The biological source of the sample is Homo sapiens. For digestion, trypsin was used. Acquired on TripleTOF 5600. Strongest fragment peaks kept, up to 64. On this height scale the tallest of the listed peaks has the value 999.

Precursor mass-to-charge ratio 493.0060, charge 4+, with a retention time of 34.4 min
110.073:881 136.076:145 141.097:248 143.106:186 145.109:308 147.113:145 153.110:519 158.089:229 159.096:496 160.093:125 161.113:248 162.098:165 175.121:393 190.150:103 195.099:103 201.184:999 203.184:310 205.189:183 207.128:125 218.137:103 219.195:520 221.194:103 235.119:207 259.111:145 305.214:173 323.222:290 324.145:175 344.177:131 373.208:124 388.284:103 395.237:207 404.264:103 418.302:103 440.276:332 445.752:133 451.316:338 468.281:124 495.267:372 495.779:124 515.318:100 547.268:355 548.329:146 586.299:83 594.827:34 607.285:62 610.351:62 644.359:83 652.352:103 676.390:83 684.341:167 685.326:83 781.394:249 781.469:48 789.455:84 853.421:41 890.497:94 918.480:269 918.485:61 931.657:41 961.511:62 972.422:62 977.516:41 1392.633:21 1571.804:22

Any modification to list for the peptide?
Yes. Modification entry: an iTRAQ 8-plex tag on the N-terminus.

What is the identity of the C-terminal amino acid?
Residue: arginine (R).

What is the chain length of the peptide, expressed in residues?
Residue count: 13.

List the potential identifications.
[iTRAQ8plex]-RAEQEAQAPHWWR
Confidence: high, 99%

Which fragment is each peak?
imm(H) at 110.073, y1 at 175.121, b6^2+ at 495.267, y3 at 547.268, y5 at 781.394, b4^2+ at 395.237, tag ion at 305.214, y4 at 684.341, y2-NH3 at 344.177, b2-NH3 at 515.318, b4 at 789.455, b8-NH3^2+ at 586.299, b3-NH3 at 644.359, int(PHWW) at 607.285, b5 at 918.485, b8^2+ at 594.827

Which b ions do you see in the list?
b4, b5, b6 and b8.

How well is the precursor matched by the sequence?
The error is -3.7 ppm, given a calculated m/z of 493.0078.